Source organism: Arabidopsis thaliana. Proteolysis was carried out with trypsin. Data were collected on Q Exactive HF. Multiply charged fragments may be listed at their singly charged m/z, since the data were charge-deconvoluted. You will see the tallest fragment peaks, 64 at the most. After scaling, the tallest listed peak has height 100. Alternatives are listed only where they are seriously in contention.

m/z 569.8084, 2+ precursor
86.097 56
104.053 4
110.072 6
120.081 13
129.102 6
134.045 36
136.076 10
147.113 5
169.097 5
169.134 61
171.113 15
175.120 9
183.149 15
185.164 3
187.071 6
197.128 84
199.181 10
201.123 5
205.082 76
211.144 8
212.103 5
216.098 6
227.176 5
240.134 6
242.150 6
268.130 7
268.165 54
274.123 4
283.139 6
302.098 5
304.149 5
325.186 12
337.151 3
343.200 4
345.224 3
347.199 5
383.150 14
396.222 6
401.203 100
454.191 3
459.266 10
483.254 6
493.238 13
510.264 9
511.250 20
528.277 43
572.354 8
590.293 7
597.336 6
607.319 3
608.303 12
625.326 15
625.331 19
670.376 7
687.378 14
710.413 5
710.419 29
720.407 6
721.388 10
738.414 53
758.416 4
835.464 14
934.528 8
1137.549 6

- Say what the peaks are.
  86.097 → immonium L/I
134.045 → y1
169.134 → internal PV-CO
171.113 → b2
183.149 → internal PI-CO
187.071 → y2-H2O
197.128 → internal PV
205.082 → y2
211.144 → internal PI
212.103 → internal NP
216.098 → internal TN
242.150 → b3
268.165 → internal PVA
304.149 → y3
325.186 → internal NPI
396.222 → b5-H2O
401.203 → y4
510.264 → b6-H2O
511.250 → b6-NH3
528.277 → b6
597.336 → a7
607.319 → b7-H2O
608.303 → b7-NH3
625.331 → b7
710.419 → a8
720.407 → b8-H2O
721.388 → b8-NH3
738.414 → b8
835.464 → b9
934.528 → b10

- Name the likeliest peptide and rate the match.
  IGAATNPIPVAD (prob. 95%)

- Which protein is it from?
  tRNA (guanine(37)-N1)-methyltransferase (AT9943_LOCUS13765, A0A7G2ERT9), residues 612 to 623 (shared; other genes: 2).

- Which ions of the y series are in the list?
  y1, y2, y3 and y4.